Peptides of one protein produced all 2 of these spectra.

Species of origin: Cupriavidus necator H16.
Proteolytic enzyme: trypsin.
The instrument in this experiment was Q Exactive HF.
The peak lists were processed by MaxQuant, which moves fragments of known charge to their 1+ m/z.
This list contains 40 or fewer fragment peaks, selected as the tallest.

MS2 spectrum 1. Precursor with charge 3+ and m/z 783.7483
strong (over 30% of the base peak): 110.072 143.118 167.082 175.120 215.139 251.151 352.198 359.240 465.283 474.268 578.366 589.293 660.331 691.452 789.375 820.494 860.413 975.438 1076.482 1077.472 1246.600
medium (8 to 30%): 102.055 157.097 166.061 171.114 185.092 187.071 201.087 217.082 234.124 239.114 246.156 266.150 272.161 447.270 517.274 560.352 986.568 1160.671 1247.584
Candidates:
1. IHTLIIEPSVGLTDAEADDIAR | high, 99%
Ions assigned: 860.413: y8, 578.366: b5, 975.438: y9, 820.494: b7, 251.151: b2, 660.331: y6, 1076.482: y10, 789.375: y7, 175.120: y1, 359.240: y3, 465.283: b4, 474.268: y4, 143.118: internal GL-CO, 1246.600: y12, 691.452: b6, 352.198: b3, 589.293: y5, 167.082: internal PS-H2O, 110.072: immonium H, 215.139: internal TL, 201.087: internal AE, 102.055: immonium E, 157.097: internal VG, 171.114: internal GL, 217.082: internal TD, 246.156: y2, 1160.671: b11, 185.092: internal PS, 986.568: b9-H2O, 447.270: b4-H2O, 560.352: b5-H2O, 187.071: internal DA, 272.161: internal GLT, 239.114: internal HT

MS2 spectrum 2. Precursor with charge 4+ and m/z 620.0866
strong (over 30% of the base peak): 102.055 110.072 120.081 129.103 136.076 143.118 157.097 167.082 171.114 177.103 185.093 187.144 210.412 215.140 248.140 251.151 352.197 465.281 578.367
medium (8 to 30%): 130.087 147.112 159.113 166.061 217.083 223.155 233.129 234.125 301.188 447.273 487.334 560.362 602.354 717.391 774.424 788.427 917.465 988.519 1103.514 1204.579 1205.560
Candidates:
1. IHTLIIEPSVGLTDAEADDIARK | high, 99%
Ions assigned: 102.055: immonium E, 578.367: b5, 251.151: b2, 110.072: immonium H, 143.118: internal GL-CO, 167.082: internal PS-H2O, 129.103: y1-H2O, 465.281: b4, 157.097: internal VG, 185.093: internal PS, 352.197: b3, 215.140: internal TL, 171.114: internal GL, 187.144: internal TL-CO, 988.519: y9, 130.087: y1-NH3, 447.273: b4-H2O, 602.354: y5, 147.112: y1, 1204.579: y11, 223.155: a2, 487.334: y4, 1103.514: y10, 217.083: internal TD, 788.427: y7, 717.391: y6, 560.362: b5-H2O, 917.465: y8

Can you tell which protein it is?
Succinate--CoA ligase [ADP-forming] subunit beta (sucC, Q0KE75).

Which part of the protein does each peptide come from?
IHTLIIEPSVGLTDAEADDIAR (144-165), IHTLIIEPSVGLTDAEADDIARK (144-166).

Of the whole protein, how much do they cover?
Covered residues: 23/388 (6%).